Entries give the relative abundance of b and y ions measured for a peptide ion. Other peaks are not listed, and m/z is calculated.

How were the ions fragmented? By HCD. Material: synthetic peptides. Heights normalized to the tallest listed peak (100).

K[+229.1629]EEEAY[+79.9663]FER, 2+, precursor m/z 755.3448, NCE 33
```text
> 175.12:100 "y1"
> 487.31:42 "b2"
> 1335.57:40 "b8"
> 745.39:36 "b4"
> 765.30:28 "y5"
> 1059.46:26 "b6"
> 816.43:22 "b5"
> 304.16:20 "y2"
> 616.35:20 "b3"
> 1023.38:19 "y7"
> 1206.53:13 "b7"
> 530.23:11 "b6++"
> 451.23:9 "y3"
```

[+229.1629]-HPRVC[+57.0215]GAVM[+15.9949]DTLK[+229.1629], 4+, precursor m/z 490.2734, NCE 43
```text
> 376.28:100 "y1"
> 504.27:84 "b7++"
> 489.36:56 "y2"
> 553.81:44 "b8++"
> 468.76:31 "b6++"
> 367.23:20 "b1"
> 590.41:7 "y3"
> 705.43:6 "y4"
> 1007.54:6 "b7"
> 310.70:5 "b3++"
> 440.24:4 "b5++"
> 684.84:4 "b10++"
> 312.84:3 "b6+++"
> 627.33:3 "b9++"
> 476.27:2 "y6++"
> 184.12:1 "b1++"
> 293.83:1 "b5+++"
> 531.29:1 "y12+++"
> 936.50:1 "b6"
> 1106.61:1 "b8"
```

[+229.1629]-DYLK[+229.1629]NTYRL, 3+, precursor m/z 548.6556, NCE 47
```text
> 345.20:100 "b1"
> 508.26:77 "b2"
> 489.80:58 "b4++"
> 546.83:48 "b5++"
> 621.34:33 "b3"
> 597.35:14 "b6++"
> 678.88:14 "b7++"
> 288.20:11 "y2"
> 451.27:11 "y3"
> 666.36:11 "y5"
> 132.10:9 "y1"
> 512.31:8 "y6++"
> 552.31:8 "y4"
> 650.38:8 "y8++"
> 568.85:2 "y7++"
```

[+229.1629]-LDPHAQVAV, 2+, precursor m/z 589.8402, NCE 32
```text
> 458.28:100 "b2"
> 446.25:63 "b6++"
> 495.78:26 "b7++"
> 382.22:19 "b5++"
> 346.70:15 "b4++"
> 531.30:13 "b8++"
> 721.40:8 "y7"
> 692.39:6 "b4"
> 763.43:5 "b5"
> 555.33:3 "b3"
> 189.12:2 "y2"
> 288.19:1 "y3"
> 343.25:1 "b1"
> 416.25:1 "y4"
> 891.49:1 "b6"
```

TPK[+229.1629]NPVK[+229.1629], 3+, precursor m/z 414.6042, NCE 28
```text
> 376.28:100 "y1"
> 572.40:80 "y3"
> 286.70:75 "y3++"
> 335.71:62 "b4++"
> 475.34:42 "y2"
> 670.41:41 "b4"
> 522.35:26 "y5++"
> 384.23:16 "b5++"
> 278.69:15 "b3++"
> 343.72:12 "y4++"
> 199.11:10 "b2"
> 433.77:10 "b6++"
> 686.44:10 "y4"
> 556.37:8 "b3"
```

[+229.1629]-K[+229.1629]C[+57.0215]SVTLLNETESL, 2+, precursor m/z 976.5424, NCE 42
```text
> 574.35:100 "b6++"
> 1034.61:36 "b5"
> 587.43:33 "b1"
> 687.91:33 "b8++"
> 630.89:31 "b7++"
> 834.49:31 "b3"
> 933.56:27 "b4"
> 219.13:22 "y2"
> 132.10:13 "y1"
> 747.46:13 "b2"
> 1147.69:13 "b6"
> 752.43:7 "b9++"
> 1260.78:4 "b7"
> 1374.82:4 "b8"
```

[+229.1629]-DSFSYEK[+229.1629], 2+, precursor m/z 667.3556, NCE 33
```text
> 345.20:100 "b1"
> 376.28:88 "y1"
> 432.23:42 "b2"
> 579.30:31 "b3"
> 505.32:29 "y2"
> 668.38:29 "y3"
> 755.41:29 "y4"
> 989.51:29 "y6"
> 666.33:28 "b4"
> 958.44:22 "b6"
> 829.39:13 "b5"
> 902.48:13 "y5"
```

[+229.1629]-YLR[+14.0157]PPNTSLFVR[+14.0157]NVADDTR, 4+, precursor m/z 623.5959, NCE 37
```text
> 739.41:100 "b17+++"
> 276.17:88 "y2"
> 605.98:37 "y16+++"
> 773.09:18 "b18+++"
> 701.06:17 "b16+++"
> 700.38:15 "y18+++"
> 603.81:13 "y10++"
> 662.69:11 "y17+++"
> 543.32:9 "b7++"
> 716.91:8 "b10++"
> 573.63:7 "y15+++"
> 175.12:6 "y1"
> 391.19:6 "y3"
> 577.26:6 "y5"
> 766.45:6 "b11++"
> 393.23:4 "b1"
> 568.00:4 "b12+++"
> 643.38:4 "b9++"
> 790.37:4 "y7"
> 338.72:3 "b3++"
> 506.32:3 "b2"
> 606.02:3 "b13+++"
> 676.33:3 "y6"
> 703.87:3 "y12++"
> 908.47:3 "y16++"
> 506.22:2 "y4"
> 586.83:2 "b8++"
> 662.72:2 "b15+++"
> 754.40:2 "y13++"
> 811.42:2 "y14++"
> 859.94:2 "y15++"
> 639.04:1 "b14+++"
> 660.36:1 "y11++"
```

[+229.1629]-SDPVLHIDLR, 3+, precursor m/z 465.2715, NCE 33
```text
> 288.20:100 "y2"
> 432.23:86 "b2"
> 628.35:49 "b4"
> 653.37:42 "y5"
> 529.28:38 "b3"
> 741.43:35 "b5"
> 327.19:29 "y5++"
> 516.31:26 "y4"
> 766.46:26 "y6"
> 175.12:22 "y1"
> 403.23:14 "y3"
> 553.81:9 "b8++"
> 383.73:7 "y6++"
> 481.79:7 "y8++"
> 317.20:6 "b1"
> 439.75:6 "b6++"
```

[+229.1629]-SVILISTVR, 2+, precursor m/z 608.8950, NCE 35
```text
> 175.12:100 "y1"
> 642.44:73 "b4"
> 529.35:42 "b3"
> 317.20:36 "b1"
> 416.27:34 "b2"
> 755.52:30 "b5"
> 801.52:22 "y7"
> 688.44:21 "y6"
> 900.59:14 "y8"
> 842.55:13 "b6"
> 575.35:12 "y5"
> 462.27:8 "y4"
> 943.60:8 "b7"
> 274.19:7 "y2"
> 375.24:3 "y3"
```

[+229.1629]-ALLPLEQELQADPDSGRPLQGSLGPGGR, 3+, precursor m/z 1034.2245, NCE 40
```text
> 775.91:100 "y16++"
> 414.29:96 "b2"
> 669.87:79 "y14++"
> 527.38:73 "b3"
> 301.21:69 "b1"
> 1038.57:52 "y11"
> 866.55:15 "b6"
> 175.12:13 "y1"
> 443.24:13 "y5"
> 700.37:13 "y8"
> 737.51:13 "b5"
> 1550.80:11 "y16"
> 1123.66:10 "b8"
> 828.43:9 "y9"
> 386.21:8 "y4"
> 1080.58:7 "b18++"
> 994.61:6 "b7"
> 1287.65:6 "y25++"
> 1338.72:6 "y14"
> 556.32:4 "y6"
> 624.43:4 "b4"
> 727.38:4 "y15++"
> 941.52:4 "y10"
> 1236.74:4 "b9"
> 626.35:3 "y13++"
> 643.35:3 "y7"
> 989.51:3 "y20++"
> 232.14:2 "y2"
> 519.79:2 "y11++"
> 289.16:1 "y3"
> 322.18:1 "y7++"
> 597.84:1 "y12++"
> 833.42:1 "y17++"
> 868.94:1 "y18++"
> 1118.06:1 "y22++"
> 1364.80:1 "b10"
> 1435.84:1 "b11"
> 1463.78:1 "b27++"
```

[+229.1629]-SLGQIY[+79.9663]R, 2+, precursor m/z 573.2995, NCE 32
```text
> 175.12:100 "y1"
> 615.37:73 "b4"
> 728.45:60 "b5"
> 716.31:54 "y5"
> 317.20:47 "b1"
> 971.48:42 "b6"
> 430.29:37 "b2"
> 487.31:29 "b3"
> 829.40:28 "y6"
> 418.15:17 "y2"
> 531.23:10 "y3"
```

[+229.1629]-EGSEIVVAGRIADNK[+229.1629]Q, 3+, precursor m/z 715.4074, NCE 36
```text
> 763.92:100 "b13++"
> 618.38:67 "y3"
> 745.39:34 "b5"
> 632.31:31 "b4"
> 844.46:30 "b6"
> 614.35:21 "b10++"
> 893.50:20 "y15++"
> 804.44:18 "y5"
> 700.41:17 "y11++"
> 943.53:16 "b7"
> 359.21:14 "b1"
> 917.53:14 "y6"
> 756.96:13 "y12++"
> 733.40:12 "y4"
> 504.33:10 "y2"
> 601.35:8 "y9++"
> 821.48:7 "y13++"
> 1014.57:6 "b8"
> 147.08:5 "y1"
> 416.23:5 "b2"
> 503.27:5 "b3"
> 650.88:5 "y10++"
> 706.41:3 "b12++"
> 820.94:3 "b14++"
> 1071.59:3 "b9"
> 1201.69:3 "y9"
> 367.21:2 "y4++"
> 565.83:2 "y8++"
> 670.89:2 "b11++"
```

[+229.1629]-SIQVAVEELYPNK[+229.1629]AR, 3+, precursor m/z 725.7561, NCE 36
```text
> 814.51:100 "y5"
> 728.45:78 "b5"
> 657.41:57 "b4"
> 558.34:56 "b3"
> 1085.60:54 "b8"
> 977.57:46 "y6"
> 827.52:42 "b6"
> 545.83:35 "y7++"
> 956.56:33 "b7"
> 407.76:32 "y5++"
> 1348.74:29 "y9"
> 317.20:28 "b1"
> 610.35:26 "y8++"
> 430.29:24 "b2"
> 1090.66:22 "y7"
> 1219.70:22 "y8"
> 175.12:21 "y1"
> 489.29:21 "y6++"
> 1518.85:21 "y11"
> 759.93:19 "y11++"
> 1198.69:19 "b9"
> 873.49:17 "y13++"
> 1001.07:17 "b14++"
> 1447.81:17 "y10"
> 809.46:15 "y12++"
> 674.87:11 "y9++"
> 930.03:11 "y14++"
> 1361.75:11 "b10"
> 724.41:8 "y10++"
> 965.56:7 "b13++"
> 1617.92:7 "y12"
> 717.46:6 "y4"
> 246.16:4 "y2"
> 302.21:3 "y3++"
> 603.41:1 "y3"
```